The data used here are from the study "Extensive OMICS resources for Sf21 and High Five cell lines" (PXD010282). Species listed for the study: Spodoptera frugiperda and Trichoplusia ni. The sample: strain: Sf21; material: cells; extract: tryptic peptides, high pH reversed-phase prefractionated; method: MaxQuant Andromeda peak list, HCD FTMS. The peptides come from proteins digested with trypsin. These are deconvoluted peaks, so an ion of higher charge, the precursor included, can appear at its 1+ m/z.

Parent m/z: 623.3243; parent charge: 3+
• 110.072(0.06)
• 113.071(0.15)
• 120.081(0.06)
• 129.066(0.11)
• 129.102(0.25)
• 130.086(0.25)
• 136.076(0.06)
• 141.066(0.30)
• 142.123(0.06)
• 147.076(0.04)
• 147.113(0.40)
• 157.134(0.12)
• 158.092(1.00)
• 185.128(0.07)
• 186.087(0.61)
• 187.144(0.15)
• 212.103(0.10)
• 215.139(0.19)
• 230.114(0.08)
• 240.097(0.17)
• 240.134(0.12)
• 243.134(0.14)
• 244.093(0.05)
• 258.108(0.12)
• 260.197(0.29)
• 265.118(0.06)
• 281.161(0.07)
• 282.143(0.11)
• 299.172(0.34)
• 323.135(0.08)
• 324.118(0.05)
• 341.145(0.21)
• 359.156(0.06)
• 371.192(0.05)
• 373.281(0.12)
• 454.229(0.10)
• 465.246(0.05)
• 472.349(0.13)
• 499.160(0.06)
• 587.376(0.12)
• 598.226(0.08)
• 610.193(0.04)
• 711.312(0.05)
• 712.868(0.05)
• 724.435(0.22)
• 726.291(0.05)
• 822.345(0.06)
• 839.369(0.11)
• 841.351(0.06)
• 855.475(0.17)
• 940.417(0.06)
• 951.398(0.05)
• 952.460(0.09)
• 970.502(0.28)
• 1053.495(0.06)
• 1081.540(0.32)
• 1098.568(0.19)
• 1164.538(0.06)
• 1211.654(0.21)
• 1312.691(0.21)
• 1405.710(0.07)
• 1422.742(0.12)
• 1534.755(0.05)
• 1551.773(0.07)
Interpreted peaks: y(1)+ +K 147.113, y(2)+ +L 260.197, y(3)+ +L 373.281, y(3)++ 187.144, y(4)+ +V 472.349, y(5)+ +D 587.376, y(6)+ +H 724.435, y(7)+ +M 855.475, y(8)+ +D 970.502, y(9)+ +Q 1098.568, y(10)+ +L 1211.654, y(11)+ +T 1312.691, b(2)+ +NA 186.087, b(3)+ +L 299.172, y(1)-H2O+ 129.102, y(1)-NH3+ 130.086, y(9)-NH3+ 1081.540, y(12)-H2O+ 1422.742, y(13)-H2O+ 1551.773, b(3)-H2O+ 281.161, b(3)-NH3+ 282.143, a(2)+ 158.092, int AL-CO 157.134, int AL 185.128, int QT-H2O 212.103, int TL 215.139, int QT 230.114, int EQ-H2O 240.097, int LE 243.134, int QD 244.093, int EQ 258.108, int EQT-H2O 341.145, int EQT 359.156, int LEQ 371.192, int HDVL 465.246, int DMHD 499.160, immonium H 110.072
Match: NALEQTLQDMHDVLLK
Conf.: 99%
Elemental formula: C80H134N22O27S
Precursor error: +0.1 ppm
Matched intensity: 77%
Protein match: Carnitine O-acetyltransferase isoform X1 (LOC118273677, A0A9R0EZ22)
Residues: 627-642
Organism: Spodoptera frugiperda
Residues the ladder does not order: N1-A2, E4-Q5